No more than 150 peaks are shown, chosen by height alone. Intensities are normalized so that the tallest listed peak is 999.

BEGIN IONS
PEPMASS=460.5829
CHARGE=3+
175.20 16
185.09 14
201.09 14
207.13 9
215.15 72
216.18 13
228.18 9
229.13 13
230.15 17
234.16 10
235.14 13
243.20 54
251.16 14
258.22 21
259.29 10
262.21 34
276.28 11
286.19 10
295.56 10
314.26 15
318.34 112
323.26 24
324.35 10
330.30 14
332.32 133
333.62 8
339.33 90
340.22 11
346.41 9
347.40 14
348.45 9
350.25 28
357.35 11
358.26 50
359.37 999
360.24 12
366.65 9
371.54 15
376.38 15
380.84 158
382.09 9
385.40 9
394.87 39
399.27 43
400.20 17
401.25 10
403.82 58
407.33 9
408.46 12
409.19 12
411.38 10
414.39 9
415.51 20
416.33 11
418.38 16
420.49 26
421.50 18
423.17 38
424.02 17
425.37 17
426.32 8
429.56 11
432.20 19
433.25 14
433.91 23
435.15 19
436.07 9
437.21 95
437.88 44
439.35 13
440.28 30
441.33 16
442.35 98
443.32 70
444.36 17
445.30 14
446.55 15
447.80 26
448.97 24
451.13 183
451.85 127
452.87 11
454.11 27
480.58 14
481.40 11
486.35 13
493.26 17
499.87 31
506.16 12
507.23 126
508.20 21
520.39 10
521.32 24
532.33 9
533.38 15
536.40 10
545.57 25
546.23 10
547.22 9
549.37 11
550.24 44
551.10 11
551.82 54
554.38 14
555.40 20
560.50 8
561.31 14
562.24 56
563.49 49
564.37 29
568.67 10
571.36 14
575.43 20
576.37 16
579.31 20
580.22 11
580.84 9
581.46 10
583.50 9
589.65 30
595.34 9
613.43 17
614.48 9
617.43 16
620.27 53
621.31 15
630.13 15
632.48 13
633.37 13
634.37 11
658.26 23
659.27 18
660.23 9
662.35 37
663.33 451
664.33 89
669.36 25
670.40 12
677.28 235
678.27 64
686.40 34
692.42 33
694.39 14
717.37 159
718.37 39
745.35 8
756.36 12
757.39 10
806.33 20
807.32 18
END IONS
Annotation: 332.32 b6 2+ | 359.37 y6 2+ | 380.84 b7 2+ | 437.21 b4 or b8 2+ | 507.23 y4 | 508.20 y4 M+1 | 550.24 b5 | 551.10 b5 M+1 | 620.27 y5 | 621.31 y5 M+1 | 663.33 b6 | 664.33 b6 M+1 | 717.37 y6 | 718.37 y6 M+1
Call: SDHPLLPISC(cam)LK
Estimated confidence: confident
Elemental formula: C61H102N16O18S
Monoisotopic mass: 1378.7279 Da
Precursor error: -0.7 ppm
Explained intensity: 42%
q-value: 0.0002
Neutral mass: 1378.727 Da
Order not shown by the fragments: S1-L5, S9-K12

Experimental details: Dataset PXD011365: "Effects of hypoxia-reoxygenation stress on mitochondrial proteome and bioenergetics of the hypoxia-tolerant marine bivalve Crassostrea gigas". Taxon: Magallana gigas. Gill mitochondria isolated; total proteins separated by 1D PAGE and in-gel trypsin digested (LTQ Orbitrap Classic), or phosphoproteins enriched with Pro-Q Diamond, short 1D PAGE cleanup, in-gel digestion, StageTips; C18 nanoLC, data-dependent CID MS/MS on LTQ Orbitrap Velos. Experimental condition: material: gill mitochondria; extract: phosphoprotein-enriched mitochondrial proteins. Peptides were produced with trypsin as the protease. Fragment m/z values are accurate only to about 0.5.